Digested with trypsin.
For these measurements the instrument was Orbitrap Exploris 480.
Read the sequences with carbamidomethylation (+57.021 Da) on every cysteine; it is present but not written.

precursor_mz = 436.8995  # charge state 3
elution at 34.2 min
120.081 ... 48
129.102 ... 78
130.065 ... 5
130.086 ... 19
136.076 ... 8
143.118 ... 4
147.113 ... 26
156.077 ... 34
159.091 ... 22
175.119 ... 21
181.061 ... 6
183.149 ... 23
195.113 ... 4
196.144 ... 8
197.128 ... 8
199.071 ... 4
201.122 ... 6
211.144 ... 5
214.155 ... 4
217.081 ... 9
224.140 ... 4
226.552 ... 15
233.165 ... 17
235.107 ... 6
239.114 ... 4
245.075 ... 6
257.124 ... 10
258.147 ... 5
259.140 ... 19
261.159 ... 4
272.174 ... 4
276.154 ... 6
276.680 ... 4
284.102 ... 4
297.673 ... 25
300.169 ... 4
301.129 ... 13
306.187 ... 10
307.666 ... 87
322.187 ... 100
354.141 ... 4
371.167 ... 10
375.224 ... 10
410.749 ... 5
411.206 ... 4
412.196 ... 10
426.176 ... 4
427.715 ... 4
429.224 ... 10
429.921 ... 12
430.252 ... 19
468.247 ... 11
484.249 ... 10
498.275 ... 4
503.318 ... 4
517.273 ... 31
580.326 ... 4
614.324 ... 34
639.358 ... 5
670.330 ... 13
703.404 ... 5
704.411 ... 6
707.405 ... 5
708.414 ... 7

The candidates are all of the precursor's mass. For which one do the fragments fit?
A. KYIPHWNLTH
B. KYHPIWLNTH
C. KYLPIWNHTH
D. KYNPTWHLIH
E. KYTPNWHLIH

Answer: B
A count of matched b and y ions gives 5 for A, 7 for B, 2 for C, 1 for D and 1 for E.

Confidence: 99%
What each peak is: 136.076 is immonium Y | 156.077 is y1 | 159.091 is immonium W | 239.114 is y2-H2O | 257.124 is y2 | 354.141 is y3-NH3 | 371.167 is y3 | 412.196 is b3-NH3 | 429.224 is b3 | 484.249 is y4 | 639.358 is b5 | 670.330 is y5